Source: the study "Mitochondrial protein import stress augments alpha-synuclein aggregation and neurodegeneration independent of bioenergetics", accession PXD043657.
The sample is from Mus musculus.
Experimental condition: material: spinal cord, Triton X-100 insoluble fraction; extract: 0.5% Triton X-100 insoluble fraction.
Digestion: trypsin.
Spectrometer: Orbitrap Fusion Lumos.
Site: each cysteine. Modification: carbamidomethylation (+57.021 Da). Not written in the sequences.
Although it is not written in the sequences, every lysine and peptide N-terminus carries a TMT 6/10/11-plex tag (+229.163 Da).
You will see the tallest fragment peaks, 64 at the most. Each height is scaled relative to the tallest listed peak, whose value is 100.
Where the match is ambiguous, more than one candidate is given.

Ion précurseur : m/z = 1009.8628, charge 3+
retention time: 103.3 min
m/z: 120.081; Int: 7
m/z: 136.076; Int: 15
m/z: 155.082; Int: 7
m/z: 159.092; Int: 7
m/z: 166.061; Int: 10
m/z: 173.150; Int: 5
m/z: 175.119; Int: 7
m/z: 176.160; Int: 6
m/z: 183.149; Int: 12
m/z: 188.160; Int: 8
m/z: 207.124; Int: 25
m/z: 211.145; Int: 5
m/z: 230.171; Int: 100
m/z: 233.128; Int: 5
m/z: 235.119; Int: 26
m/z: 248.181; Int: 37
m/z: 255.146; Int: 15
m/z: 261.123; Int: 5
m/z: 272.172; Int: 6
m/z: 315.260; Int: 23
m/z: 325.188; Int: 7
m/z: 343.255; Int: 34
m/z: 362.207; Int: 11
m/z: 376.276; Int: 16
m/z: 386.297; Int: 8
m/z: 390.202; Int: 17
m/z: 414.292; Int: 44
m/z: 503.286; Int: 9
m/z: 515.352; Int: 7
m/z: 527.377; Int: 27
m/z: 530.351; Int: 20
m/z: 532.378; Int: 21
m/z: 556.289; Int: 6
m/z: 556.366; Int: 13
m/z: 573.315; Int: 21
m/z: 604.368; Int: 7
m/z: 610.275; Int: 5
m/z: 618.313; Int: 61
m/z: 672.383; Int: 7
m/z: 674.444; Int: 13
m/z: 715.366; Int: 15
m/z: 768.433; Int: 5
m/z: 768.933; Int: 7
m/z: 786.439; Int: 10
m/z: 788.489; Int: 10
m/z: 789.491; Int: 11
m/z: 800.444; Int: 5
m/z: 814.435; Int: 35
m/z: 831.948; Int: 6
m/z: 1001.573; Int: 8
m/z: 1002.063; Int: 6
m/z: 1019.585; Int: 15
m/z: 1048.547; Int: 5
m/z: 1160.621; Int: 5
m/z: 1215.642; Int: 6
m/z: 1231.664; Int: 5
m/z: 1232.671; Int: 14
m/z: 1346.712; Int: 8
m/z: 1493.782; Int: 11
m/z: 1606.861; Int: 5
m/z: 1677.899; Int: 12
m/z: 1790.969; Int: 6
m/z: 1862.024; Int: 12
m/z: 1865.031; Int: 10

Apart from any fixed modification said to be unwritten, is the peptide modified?
No modification to report.

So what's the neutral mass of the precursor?
Computed: 3026.567 Da. Method: (m/z − 1.00728) × 3.

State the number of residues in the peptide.
Its length is 25 residues.

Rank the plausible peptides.
CLDPVPHPINFGGPHNFVQVPGFPR
Match confidence: 99%

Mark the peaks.
120.081 imm F | 175.119 y1 | 230.171 tag ion | 255.146 y2-NH3 | 272.172 y2 | 325.188 int. PIN | 362.207 a1 | 390.202 b1 | 503.286 b2 | 556.289 y5-NH3 | 573.315 y5 | 618.313 b3 | 672.383 y6 | 715.366 b4 | 786.439 a5 | 800.444 y7 | 814.435 b5 | 1048.547 b7 | 1160.621 y10

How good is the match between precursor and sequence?
The mass error is +4.1 ppm, as the calculated m/z is 1009.8586.

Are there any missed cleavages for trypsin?
No missed sites.

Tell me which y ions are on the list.
y1, y2, y5, y6, y7 and y10.